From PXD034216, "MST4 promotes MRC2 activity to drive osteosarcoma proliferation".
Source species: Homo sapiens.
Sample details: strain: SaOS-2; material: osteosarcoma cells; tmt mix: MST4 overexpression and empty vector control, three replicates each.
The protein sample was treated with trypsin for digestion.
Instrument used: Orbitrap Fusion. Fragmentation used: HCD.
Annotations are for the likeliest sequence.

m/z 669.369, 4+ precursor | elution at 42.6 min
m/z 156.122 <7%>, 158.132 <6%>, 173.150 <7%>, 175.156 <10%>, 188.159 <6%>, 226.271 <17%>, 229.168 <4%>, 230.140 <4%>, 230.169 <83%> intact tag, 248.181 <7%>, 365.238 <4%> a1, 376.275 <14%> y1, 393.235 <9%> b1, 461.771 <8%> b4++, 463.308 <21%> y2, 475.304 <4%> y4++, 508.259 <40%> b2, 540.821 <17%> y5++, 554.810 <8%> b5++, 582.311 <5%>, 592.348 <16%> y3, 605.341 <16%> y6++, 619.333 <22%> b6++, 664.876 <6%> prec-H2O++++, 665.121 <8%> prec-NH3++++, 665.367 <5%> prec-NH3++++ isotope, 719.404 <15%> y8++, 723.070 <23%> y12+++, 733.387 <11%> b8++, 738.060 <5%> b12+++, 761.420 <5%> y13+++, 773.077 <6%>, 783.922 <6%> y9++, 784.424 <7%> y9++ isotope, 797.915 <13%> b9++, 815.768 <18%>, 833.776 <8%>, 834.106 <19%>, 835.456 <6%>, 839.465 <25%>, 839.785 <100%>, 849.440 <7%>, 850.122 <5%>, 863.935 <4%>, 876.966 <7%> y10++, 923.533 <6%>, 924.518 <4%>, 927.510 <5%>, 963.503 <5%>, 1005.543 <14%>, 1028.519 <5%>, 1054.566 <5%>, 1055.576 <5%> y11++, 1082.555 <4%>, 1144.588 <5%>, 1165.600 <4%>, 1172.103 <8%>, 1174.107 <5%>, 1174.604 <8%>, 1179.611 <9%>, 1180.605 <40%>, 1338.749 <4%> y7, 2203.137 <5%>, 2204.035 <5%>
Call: [TMT6plex]-YDGK[TMT6plex]WEVEEMK[TMT6plex]ESK[TMT6plex]
Chance of being right: 0.99
Could also be: -
Elemental formula: C109[13C]16H196N22[15N]4O35S
Calculated monoisotopic mass: 2673.4495 Da
Intensity explained: 48%
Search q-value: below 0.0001
Source protein: Calnexin (CANX, P27824)
Location: 100-113